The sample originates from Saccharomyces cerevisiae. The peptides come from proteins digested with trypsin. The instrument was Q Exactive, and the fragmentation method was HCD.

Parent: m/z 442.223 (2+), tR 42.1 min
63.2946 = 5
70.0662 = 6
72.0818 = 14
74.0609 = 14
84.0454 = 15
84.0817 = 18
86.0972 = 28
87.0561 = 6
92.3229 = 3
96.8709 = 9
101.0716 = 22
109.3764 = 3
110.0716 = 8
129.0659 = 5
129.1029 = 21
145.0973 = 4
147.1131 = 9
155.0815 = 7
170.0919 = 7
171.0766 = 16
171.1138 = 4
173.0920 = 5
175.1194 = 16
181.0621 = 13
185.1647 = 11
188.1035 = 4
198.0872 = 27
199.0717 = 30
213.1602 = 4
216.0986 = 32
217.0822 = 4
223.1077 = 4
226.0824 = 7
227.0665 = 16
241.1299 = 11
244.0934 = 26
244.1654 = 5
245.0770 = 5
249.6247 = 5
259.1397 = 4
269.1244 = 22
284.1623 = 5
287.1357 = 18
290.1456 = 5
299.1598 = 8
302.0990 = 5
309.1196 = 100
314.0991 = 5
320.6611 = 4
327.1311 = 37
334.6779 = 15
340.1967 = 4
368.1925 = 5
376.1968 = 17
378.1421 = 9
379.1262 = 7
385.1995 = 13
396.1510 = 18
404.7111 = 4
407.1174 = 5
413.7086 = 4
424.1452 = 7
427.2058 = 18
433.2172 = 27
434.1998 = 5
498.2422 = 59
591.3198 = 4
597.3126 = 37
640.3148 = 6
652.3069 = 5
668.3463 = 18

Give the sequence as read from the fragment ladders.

The 2+ precursor ion, m/z 442.223, has neutral mass 882.431 Da.

y ions in order from the C-terminus, measured from water plus a proton (19.018):
y1 175.1194: +156.1016 = R
y2 290.1456: +115.0262 = D
y3 427.2058: +137.0602 = H
y4 498.2422: +71.0364 = A
y5 597.3126: +99.0704 = V
y6 668.3463: +71.0337 = A
Beyond the last y ion, up to the whole peptide (MH+): 215.09 = tentatively N + T, or Q + S, order unknown

Series: b; read from: N-terminus; start: a proton (1.007):
b ion 216.0986: +215.0913 = tentatively N + T, or Q + S, order unknown
b ion 287.1357: +71.0371 = A

Partial sequence: [gap 215.0913]AVAHDR.

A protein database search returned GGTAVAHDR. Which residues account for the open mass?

GGT accounts for the 215.0913 gap (calc. 215.091).
Calculated mass 882.431 Da; observed 882.431 Da.

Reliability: near certain, 99%
Peak identities: 175.1194 [y1 +R], 290.1456 [y2 +D], 427.2058 [y3 +H], 498.2422 [y4 +A], 249.6247 [y4(2+)], 597.3126 [y5 +V], 299.1598 [y5(2+)], 668.3463 [y6 +A], 334.6779 [y6(2+)], 385.1995 [y7(2+) +T], 413.7086 [y8(2+) +G], 216.0986 [b3 +GGT], 287.1357 [b4 +A], 376.1968 [y7-H2O(2+)], 404.7111 [y8-H2O(2+)], 198.0872 [b3-H2O], 269.1244 [b4-H2O], 368.1925 [b5-H2O], 87.0561 [a2], 188.1035 [a3], 259.1397 [a4], 433.2172 [p-H2O(2+)], 145.0973 [internal TA-CO], 155.0815 [internal TA-H2O], 171.1138 [internal AV], 173.0920 [internal TA], 72.0818 [immonium V], 74.0609 [immonium T], 110.0716 [immonium H]